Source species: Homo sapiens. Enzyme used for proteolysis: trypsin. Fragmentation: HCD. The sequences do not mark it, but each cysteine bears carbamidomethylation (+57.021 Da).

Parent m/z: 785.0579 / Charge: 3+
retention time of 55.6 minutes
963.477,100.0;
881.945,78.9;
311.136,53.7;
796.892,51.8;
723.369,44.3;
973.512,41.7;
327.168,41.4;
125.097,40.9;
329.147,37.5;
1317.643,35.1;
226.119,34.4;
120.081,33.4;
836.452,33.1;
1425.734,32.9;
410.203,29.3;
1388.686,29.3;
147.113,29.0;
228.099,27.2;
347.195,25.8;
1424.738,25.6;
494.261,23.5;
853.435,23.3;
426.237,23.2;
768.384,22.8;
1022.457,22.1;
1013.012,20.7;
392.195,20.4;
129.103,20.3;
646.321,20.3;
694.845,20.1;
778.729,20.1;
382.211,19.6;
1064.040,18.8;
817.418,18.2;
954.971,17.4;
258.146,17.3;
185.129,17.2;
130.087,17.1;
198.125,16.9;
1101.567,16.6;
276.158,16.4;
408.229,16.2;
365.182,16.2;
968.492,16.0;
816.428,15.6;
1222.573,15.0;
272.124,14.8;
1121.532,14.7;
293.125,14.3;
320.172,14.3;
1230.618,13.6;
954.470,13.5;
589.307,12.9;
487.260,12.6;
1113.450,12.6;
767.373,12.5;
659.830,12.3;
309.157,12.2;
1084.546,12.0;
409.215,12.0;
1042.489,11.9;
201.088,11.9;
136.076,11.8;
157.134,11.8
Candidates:
* (+42.01)-ANTVYGLGFASEQHLTQFAEK - secure
Molecular formula: C106H157N27O34
Calculated mass: 2352.1386 Da
Cleavages seen: 18 of 20
Species: Homo sapiens
Precursor neutral mass: 2352.152 Da
Residues the ladder does not order: A1-N2, T16-Q17
Peaks accounted for: 120.081 immonium F, 129.103 y1-H2O, 130.087 y1-NH3, 136.076 immonium Y, 147.113 y1, 201.088 int(AE), 228.099 b2, 258.146 y2-H2O, 276.158 y2, 311.136 b3-H2O, 329.147 b3, 347.195 y3, 410.203 b4-H2O, 487.260 y8++, 494.261 y4, 694.845 y12++, 723.369 y6, 768.384 y13++, 796.892 y14++, 836.452 y7, 853.435 y15++, 881.945 y16++, 954.470 y17-H2O++, 954.971 y17-NH3++, 963.477 y17++, 973.512 y8, 1013.012 y18++, 1084.546 y9-NH3, 1101.567 y9, 1230.618 y10, 1317.643 y11, 1388.686 y12